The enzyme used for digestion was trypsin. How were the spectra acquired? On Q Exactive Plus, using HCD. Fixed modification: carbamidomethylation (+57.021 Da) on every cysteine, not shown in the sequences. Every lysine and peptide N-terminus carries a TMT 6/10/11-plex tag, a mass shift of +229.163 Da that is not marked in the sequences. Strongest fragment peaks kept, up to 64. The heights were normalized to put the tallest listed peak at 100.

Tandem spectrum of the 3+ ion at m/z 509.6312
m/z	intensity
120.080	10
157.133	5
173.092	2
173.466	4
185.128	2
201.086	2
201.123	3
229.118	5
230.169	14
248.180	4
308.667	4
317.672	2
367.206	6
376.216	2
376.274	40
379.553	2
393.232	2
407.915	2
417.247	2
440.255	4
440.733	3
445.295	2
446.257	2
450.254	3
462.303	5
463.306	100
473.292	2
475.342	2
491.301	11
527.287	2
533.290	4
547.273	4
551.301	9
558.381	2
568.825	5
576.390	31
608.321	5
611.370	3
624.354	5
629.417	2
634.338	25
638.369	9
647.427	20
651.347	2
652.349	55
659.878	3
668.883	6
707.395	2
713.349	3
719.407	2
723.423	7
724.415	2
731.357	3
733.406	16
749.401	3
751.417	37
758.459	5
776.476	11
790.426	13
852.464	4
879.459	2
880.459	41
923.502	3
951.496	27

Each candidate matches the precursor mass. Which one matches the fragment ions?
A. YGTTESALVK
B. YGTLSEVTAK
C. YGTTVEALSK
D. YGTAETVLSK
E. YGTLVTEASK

YGTTVEALSK, choice C.

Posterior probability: 99%
Fragment matches: 157.133 -> int AL-CO | 173.092 -> int EA-CO | 185.128 -> int AL | 201.086 -> int EA | 201.123 -> int TV | 229.118 -> int VE | 230.169 -> tag ion | 376.274 -> y1 | 393.232 -> b1 | 445.295 -> y2-H2O | 450.254 -> b2 | 463.306 -> y2 | 533.290 -> b3-H2O | 551.301 -> b3 | 558.381 -> y3-H2O | 576.390 -> y3 | 624.354 -> a4 | 629.417 -> y4-H2O | 634.338 -> b4-H2O | 647.427 -> y4 | 652.349 -> b4 | 723.423 -> a5 | 733.406 -> b5-H2O | 751.417 -> b5 | 758.459 -> y5-H2O | 776.476 -> y5 | 852.464 -> a6 | 880.459 -> b6 | 923.502 -> a7 | 951.496 -> b7